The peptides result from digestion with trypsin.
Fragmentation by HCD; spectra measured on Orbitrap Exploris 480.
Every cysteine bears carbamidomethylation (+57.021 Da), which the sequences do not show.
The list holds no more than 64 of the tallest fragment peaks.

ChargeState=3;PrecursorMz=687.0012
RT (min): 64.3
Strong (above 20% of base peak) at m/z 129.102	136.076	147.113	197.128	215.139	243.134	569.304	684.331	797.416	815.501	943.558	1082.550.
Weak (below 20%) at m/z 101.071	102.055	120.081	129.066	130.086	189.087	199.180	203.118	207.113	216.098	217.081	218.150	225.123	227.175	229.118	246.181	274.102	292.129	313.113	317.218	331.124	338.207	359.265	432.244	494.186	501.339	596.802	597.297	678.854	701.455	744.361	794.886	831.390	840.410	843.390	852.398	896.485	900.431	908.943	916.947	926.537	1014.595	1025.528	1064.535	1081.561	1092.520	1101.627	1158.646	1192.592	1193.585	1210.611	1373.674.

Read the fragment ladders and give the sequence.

For the precursor at m/z 687.0012 in charge state 3+, the neutral mass is 2057.982 Da.

y ladder, read from the C-terminal end, beginning with water plus a proton (19.018):
y1 147.113: +128.095 = K
y2 218.150: +71.037 = A
y3 317.218: +99.068 = V
y4 432.244: +115.026 = D
y5 569.304: +137.060 = H
y6 684.331: +115.027 = a gap consistent with D
y7 797.416: +113.085 = L/I
y8 896.485: +99.069 = V
y9 1025.528: +129.043 = E
y10 1082.550: +57.022 = G
y11 1210.611: +128.061 = Q
y12 1373.674: +163.063 = Y
Between the last y ion and the whole peptide (MH+): 685.32 = an unread stretch

These singly charged ions give only part of the sequence: [685.32]YQGEVL[115.027]HDVAK. L stands for leucine or isoleucine, which have the same mass.

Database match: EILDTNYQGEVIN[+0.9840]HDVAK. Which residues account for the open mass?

- EILDTN: calculated 685.328, observed 685.32
- N[+0.9840]: calculated 115.027, observed 115.027
The peptide's calculated mass is 2057.991 Da.

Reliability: 99%
Peak identities: Q immonium (101.071), a1 (102.055), y1-H2O (129.102), y1-NH3 (130.086), Y immonium (136.076), y1 (147.113), int DT-CO (189.087), int IL-CO (199.180), a2 (215.139), int TN (216.098), int DT (217.081), y2 (218.150), b2-H2O (225.123), int IL (227.175), int LD (229.118), b2 (243.134), int YQ (292.129), int DTN-H2O (313.113), y3 (317.218), int DTN (331.124), b3-H2O (338.207), y4 (432.244), int DTNY (494.186), y5 (569.304), y11-H2O²⁺ (596.802), y11-NH3²⁺ (597.297), y6 (684.331), y13²⁺ (744.361), y14²⁺ (794.886), y7 (797.416), b7-H2O (831.390), y15-H2O²⁺ (843.390), y15²⁺ (852.398), y8 (896.485), y16-NH3²⁺ (900.431), y16²⁺ (908.943), y9 (1025.528), y10-H2O (1064.535), y10 (1082.550), y11-H2O (1192.592), y11-NH3 (1193.585), y11 (1210.611), y12 (1373.674)